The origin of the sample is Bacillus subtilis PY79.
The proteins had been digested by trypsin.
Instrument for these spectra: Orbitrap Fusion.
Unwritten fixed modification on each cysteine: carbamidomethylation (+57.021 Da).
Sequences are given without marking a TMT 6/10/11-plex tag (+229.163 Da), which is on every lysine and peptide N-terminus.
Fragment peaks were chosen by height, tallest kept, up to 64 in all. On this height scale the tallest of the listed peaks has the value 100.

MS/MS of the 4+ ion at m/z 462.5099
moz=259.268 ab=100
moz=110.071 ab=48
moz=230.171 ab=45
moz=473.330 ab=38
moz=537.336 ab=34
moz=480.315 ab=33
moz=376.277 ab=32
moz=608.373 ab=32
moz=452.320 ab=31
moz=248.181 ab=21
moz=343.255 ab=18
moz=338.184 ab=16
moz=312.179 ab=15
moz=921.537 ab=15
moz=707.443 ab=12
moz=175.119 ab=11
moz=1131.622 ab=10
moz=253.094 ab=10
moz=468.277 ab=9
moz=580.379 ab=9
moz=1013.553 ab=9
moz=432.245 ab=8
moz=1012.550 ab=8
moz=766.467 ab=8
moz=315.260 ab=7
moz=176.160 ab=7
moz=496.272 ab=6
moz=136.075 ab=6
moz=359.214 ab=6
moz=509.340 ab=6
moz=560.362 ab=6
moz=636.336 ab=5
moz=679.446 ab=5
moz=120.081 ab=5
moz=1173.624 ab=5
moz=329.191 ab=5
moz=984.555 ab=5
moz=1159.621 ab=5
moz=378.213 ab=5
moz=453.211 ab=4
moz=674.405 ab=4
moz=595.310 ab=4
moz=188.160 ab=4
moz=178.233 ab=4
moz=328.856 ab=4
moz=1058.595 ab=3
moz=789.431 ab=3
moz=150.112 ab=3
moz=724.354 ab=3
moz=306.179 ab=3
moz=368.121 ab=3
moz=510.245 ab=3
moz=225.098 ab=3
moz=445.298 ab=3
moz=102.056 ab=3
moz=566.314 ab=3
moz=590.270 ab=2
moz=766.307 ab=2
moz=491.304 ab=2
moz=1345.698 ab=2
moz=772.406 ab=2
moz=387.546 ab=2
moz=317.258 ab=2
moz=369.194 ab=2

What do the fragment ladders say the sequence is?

Precursor record: m/z 462.5099 | charge 4+ | neutral mass 1846.010 Da.

y ions, from the C-terminus, starting at water plus a proton (19.018):
y1 376.277: +357.259 = K(+229.16)
y2 473.330: +97.053 = P
y3 560.362: +87.032 = S
y4 674.405: +114.043 = N
y5 789.431: +115.026 = D
From the last y ion up to MH+: 1057.59 = a stretch that the mass alone does not identify

Beginning at a proton (1.007), read the b ions from the N-terminus:
b1 343.255: +342.248 = L/I with the terminal +229.16
b2 480.315: +137.060 = H
b3 537.336: +57.021 = G
b4 608.373: +71.037 = A
b5 707.443: +99.070 = V
b7 921.537: +214.094 = a gap that may be D + V (this step gives no order)
b8 1058.595: +137.058 = H
b9 1173.624: +115.029 = D

So far the sequence reads LHGAV[214.094 Da]HDNSPK, with masses in place of the unread parts. Read L as L or I.

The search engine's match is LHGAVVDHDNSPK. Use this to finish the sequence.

- VD: calculated 214.095, observed 214.094
Peptide mass: 1846.010 Da (calculated).

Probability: 0.99
Ion assignments: 110.071 (immonium H); 225.098 (int DH-CO); 230.171 (tag ion); 253.094 (int DH); 315.260 (a1); 329.191 (y4-NH3++); 343.255 (b1); 368.121 (int DHD); 376.277 (y1); 452.320 (a2); 473.330 (y2); 480.315 (b2); 509.340 (a3); 537.336 (b3); 560.362 (y3); 580.379 (a4); 608.373 (b4); 674.405 (y4); 679.446 (a5); 707.443 (b5); 772.406 (y5-NH3); 789.431 (y5); 921.537 (b7); 1058.595 (b8); 1173.624 (b9)